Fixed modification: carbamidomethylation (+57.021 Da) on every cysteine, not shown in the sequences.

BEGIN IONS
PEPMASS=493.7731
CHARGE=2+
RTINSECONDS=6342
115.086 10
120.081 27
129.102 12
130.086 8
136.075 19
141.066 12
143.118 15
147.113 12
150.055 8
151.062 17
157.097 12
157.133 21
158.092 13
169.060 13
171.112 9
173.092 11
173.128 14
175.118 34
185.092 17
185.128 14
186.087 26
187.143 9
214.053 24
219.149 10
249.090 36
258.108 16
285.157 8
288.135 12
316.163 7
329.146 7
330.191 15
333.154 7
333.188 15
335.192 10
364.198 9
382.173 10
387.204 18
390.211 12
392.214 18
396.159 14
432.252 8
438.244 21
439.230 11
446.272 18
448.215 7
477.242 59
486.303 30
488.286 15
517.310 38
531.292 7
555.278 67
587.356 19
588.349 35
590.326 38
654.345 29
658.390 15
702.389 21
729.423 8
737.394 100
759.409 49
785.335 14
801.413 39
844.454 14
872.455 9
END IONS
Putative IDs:
- GGLGNAALASR | 99%
Theoretical neutral mass: 985.5305 Da
Bond coverage: 7 of 10
From protein: GTPase Obg (obg, P9WMT1)
Protein's organism: Mycobacterium tuberculosis
Labelled peaks: 759.409 y8 | 517.310 y5 | 588.349 y6 | 175.118 y1 | 702.389 y7 | 446.272 y4 | 333.188 y3 | 158.092 y1-NH3 | 382.173 b5-NH3 | 285.157 b4 | 316.163 y3-NH3
Another precursor seems to contribute: ANFVYGSTK, charge 2, m/z 493.75; its peaks: 147.113 y1 | 186.087 b2 | 333.154 b3 | 335.192 y3 | 392.214 y4 | 555.278 y5 | 654.345 y6 | 801.413 y7

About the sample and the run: Organism(s): Mycobacterium tuberculosis H37Rv. The protease used was trypsin. Measured on Orbitrap Eclipse.